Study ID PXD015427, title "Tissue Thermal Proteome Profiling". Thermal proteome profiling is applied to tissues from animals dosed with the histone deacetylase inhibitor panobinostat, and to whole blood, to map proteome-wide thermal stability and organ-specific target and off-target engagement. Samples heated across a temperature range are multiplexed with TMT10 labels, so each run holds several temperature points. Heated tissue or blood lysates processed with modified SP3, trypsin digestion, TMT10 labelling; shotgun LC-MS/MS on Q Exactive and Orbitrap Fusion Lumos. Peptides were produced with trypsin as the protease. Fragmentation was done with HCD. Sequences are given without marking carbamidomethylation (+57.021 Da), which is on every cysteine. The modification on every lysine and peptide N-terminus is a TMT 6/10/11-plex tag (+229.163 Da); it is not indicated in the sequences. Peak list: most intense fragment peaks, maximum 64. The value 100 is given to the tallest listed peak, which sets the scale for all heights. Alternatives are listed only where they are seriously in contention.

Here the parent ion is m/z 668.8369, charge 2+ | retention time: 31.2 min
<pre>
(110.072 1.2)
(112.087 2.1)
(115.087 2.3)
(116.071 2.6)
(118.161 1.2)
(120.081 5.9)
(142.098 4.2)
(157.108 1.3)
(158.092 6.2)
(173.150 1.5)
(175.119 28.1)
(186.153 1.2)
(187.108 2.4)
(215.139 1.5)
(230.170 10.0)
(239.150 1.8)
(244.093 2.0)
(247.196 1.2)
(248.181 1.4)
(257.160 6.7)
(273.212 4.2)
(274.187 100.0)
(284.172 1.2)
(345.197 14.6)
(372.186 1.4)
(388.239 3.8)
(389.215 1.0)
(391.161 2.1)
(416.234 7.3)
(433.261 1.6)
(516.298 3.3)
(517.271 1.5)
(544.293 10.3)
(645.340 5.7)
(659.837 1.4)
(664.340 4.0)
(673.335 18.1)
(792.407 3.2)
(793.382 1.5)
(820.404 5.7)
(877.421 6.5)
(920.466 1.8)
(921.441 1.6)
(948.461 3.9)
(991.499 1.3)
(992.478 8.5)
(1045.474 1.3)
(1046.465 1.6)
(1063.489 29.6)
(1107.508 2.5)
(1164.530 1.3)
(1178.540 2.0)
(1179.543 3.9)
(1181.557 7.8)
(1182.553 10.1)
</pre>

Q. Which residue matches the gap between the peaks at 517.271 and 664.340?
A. The gap amounts to 147.069; the matching residue is phenylalanine (F) at residue mass 147.068.

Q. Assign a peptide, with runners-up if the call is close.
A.
* DAQEFGADVR - 0.99

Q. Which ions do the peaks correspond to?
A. y2 = 274.187, b8 = 1063.489, y1 = 175.119, b4 = 673.335, b1 = 345.197, b3 = 544.293, whole tag = 230.170, y9 = 992.478, b2 = 416.234, y2-NH3 = 257.160, b6 = 877.421, y1-NH3 = 158.092, immonium F = 120.081, b5 = 820.404, a4 = 645.340, y6 = 664.340, b7 = 948.461, a2 = 388.239, a3 = 516.298, a5 = 792.407, int FGAD = 391.161, immonium R-NH3 = 112.087, int GAD = 244.093, a7 = 920.466, b8-NH3 = 1046.465, y8 = 921.441, y5 = 517.271, y7 = 793.382, y3-NH3 = 372.186, p-H2O++ = 659.837, b8-H2O = 1045.474, y1-H2O = 157.108, y3 = 389.215

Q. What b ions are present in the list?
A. b1, b2, b3, b4, b5, b6, b7 and b8.

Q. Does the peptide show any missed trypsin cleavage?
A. No missed cleavages.